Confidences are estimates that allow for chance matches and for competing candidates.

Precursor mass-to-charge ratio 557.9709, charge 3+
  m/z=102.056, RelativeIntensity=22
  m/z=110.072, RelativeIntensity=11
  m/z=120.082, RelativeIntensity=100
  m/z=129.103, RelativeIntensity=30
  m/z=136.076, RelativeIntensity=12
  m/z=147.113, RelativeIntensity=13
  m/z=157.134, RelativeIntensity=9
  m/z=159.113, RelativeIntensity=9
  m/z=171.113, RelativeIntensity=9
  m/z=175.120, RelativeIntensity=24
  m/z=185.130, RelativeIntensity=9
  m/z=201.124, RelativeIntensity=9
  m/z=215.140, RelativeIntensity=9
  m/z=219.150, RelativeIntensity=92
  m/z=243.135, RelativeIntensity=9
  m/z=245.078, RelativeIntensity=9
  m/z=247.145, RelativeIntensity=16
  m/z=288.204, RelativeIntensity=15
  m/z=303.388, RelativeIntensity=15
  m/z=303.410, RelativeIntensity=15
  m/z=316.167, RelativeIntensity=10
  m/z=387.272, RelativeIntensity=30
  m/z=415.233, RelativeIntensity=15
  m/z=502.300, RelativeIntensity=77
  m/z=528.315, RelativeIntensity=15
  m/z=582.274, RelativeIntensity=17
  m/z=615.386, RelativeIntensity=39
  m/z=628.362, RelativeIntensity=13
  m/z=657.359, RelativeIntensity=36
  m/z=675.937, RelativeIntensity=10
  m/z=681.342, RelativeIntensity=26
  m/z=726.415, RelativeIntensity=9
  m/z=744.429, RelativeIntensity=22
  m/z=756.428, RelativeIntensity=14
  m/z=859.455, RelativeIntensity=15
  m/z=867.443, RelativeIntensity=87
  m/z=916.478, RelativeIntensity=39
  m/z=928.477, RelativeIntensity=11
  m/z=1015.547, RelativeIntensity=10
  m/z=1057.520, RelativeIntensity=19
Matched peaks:
y1: 175.120
y2: 288.204
y3: 387.272
y4: 502.300
y5: 615.386
y6: 744.429
y7: 859.455
y8: 916.478
y9: 1015.547
b4: 415.233
b5: 528.315
b6: 657.359
b7: 756.428
b9: 928.477
b10: 1057.520
y6-18: 726.415
int(LE-28): 215.140
int(LE): 243.135
int(DE): 245.078
Imm-E: 102.056
Best hit: KSAQLEVGDEIDVIR
Certainty: very high, 99%
PTMs: none; Calculated mass: 1670.8839 Da; Error: +4.2 ppm

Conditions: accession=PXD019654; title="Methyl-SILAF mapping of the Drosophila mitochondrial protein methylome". The analysed material came from Drosophila melanogaster. The protease here was trypsin. Tandem mass spectra were obtained by HCD.